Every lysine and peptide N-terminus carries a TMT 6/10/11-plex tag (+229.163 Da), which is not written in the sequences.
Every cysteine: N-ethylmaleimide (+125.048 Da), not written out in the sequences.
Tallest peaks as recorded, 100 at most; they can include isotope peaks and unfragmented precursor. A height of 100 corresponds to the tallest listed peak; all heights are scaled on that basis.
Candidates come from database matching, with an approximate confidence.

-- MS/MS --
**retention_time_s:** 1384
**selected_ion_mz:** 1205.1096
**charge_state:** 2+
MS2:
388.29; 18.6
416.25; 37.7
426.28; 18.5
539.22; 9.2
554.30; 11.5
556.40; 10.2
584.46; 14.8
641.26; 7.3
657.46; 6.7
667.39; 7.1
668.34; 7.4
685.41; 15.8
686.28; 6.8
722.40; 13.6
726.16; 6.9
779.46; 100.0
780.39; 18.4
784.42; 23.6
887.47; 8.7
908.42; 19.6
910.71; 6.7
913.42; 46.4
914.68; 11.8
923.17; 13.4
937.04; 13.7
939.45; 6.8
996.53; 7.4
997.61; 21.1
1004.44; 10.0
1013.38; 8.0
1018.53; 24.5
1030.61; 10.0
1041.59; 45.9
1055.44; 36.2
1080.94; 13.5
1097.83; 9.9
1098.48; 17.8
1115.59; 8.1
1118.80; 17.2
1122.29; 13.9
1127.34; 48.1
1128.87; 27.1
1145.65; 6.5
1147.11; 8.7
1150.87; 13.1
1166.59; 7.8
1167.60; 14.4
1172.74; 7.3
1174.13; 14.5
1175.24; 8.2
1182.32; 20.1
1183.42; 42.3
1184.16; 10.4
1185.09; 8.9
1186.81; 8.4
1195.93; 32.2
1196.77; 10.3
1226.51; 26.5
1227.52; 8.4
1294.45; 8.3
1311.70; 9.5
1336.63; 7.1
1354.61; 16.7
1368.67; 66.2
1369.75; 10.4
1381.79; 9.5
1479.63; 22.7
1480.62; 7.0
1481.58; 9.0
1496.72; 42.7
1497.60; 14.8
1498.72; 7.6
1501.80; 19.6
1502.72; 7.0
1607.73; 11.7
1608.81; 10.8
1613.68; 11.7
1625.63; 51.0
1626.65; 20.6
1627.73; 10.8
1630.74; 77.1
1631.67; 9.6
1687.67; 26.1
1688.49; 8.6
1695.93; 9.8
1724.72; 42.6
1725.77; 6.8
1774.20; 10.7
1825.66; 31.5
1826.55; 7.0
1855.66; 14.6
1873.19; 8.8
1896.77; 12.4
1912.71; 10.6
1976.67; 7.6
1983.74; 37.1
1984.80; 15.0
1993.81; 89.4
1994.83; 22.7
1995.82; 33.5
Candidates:
1. GEPATVEQGQQFEGPAGAPGPR	confident, 99%
Chemical formula: C101[13C]4H162N29[15N]O35
Calculated mass: 2408.1923 Da
Cleavages seen: 16 of 21
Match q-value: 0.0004
From protein: Collagen type V alpha 3 chain (Col5a3, Q9JLI2)
Location: 378-399
Organism: Mus musculus
Precursor neutral mass: 2408.205 Da
Peak identities: 426.28: y4; 554.30: y6; 722.40: y8; 779.46: y9; 908.42: y10; 1055.44: y11; 1183.42: y12; 1311.70: y13; 1368.67: y14; 1496.72: y15; 1625.63: y16; 1724.72: y17; 1825.66: y18; 1896.77: y19; 1993.81: y20; 997.61: y20^2; 416.25: b2; 584.46: b4; 685.41: b5; 784.42: b6; 913.42: b7; 1041.59: b8; 1098.48: b9; 1226.51: b10; 1354.61: b11; 1501.80: b12; 1630.74: b13; 1687.67: b14; 1855.66: b16; 1912.71: b17; 1983.74: b18; 1166.59: y12-NH3; 1294.45: y13-NH3; 1479.63: y15-NH3; 1607.73: y16-H2O; 1976.67: y20-NH3; 667.39: b5-H2O; 668.34: b5-NH3; 1336.63: b11-H2O; 1613.68: b13-NH3; 388.29: a2; 657.46: a5; 1013.38: a8; 1195.93: parent-H2O^2; 686.28: b5 13C; 780.39: y9 13C; 1227.52: b10 13C; 1369.75: y14 13C; 1480.62: y15-NH3 13C; 1497.60: y15 13C; 1502.72: b12 13C; 1608.81: y16-H2O 13C; 1626.65: y16 13C; 1631.67: b13 13C; 1688.49: b14 13C; 1725.77: y17 13C; 1826.55: y18 13C; 1984.80: b18 13C; 1994.83: y20 13C

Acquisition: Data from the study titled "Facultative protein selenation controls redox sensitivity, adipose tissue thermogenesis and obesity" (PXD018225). In terms of species, the sample is from Mus musculus. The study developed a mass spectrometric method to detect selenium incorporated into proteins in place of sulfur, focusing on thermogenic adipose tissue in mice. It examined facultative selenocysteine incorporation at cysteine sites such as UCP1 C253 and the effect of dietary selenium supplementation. The peptides result from digestion with trypsin. These are CID spectra acquired on LTQ Orbitrap Velos. The fragment scans are low resolution (about ±0.5 m/z).